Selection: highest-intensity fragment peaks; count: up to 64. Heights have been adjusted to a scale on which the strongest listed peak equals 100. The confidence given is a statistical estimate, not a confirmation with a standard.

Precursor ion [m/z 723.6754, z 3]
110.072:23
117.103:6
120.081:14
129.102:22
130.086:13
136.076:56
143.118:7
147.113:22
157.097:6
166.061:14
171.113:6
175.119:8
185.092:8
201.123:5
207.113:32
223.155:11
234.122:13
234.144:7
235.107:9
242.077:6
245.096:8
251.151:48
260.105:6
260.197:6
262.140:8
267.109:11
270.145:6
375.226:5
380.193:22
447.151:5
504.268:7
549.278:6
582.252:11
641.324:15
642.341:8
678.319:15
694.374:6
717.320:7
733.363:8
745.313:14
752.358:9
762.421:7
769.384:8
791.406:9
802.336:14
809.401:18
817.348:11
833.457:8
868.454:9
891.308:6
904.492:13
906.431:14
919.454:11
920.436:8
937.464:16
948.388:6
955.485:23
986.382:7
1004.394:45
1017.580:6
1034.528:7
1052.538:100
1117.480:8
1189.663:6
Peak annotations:
| m/z | ion |
|---|---|
| 147.113 | y1+ +K |
| 262.140 | y2+ +D |
| 375.226 | y3+ +L |
| 504.268 | y4+ +E |
| 641.324 | y5+ +H |
| 769.384 | y6+ +Q |
| 868.454 | y7+ +V |
| 955.485 | y8+ +S |
| 1052.538 | y9+ +P |
| 251.151 | b2+ +LH |
| 380.193 | b3+ +E |
| 582.252 | b5+ +SD |
| 745.313 | b6+ +Y |
| 802.336 | b7+ +G |
| 1004.394 | b9+ +SD |
| 1117.480 | b10+ +L |
| 129.102 | y1-H2O+ |
| 130.086 | y1-NH3+ |
| 752.358 | y6-NH3+ |
| 1034.528 | y9-H2O+ |
| 986.382 | b9-H2O+ |
| 223.155 | a2+ |
| 717.320 | a6+ |
| 157.097 | PS-CO internal |
| 185.092 | PS internal |
| 267.109 | HE internal |
| 549.278 | PSVQH internal |
| 678.319 | PSVQHE internal |
| 110.072 | imm(H) |
| 136.076 | imm(Y) |
ID: LHESDYGSDLPSVQHELDK, 99%
Formula: C93H141N25O35; Calculated monoisotopic mass: 2168.0022 Da; Bond coverage: 15 of 18; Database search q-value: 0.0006; Neutral mass: 2168.004 Da

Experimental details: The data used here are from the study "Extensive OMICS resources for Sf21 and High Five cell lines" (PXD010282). Organisms in this study: Spodoptera frugiperda and Trichoplusia ni. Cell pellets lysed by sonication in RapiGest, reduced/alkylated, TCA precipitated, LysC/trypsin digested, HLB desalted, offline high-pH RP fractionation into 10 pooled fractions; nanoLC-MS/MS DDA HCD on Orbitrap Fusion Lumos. The sample: strain: Sf21; material: cells; extract: tryptic peptides, high pH reversed-phase prefractionated; method: MaxQuant Andromeda peak list, HCD FTMS. Cleaved with trypsin. Where isotope peaks gave a fragment's charge, it was converted to its singly charged m/z.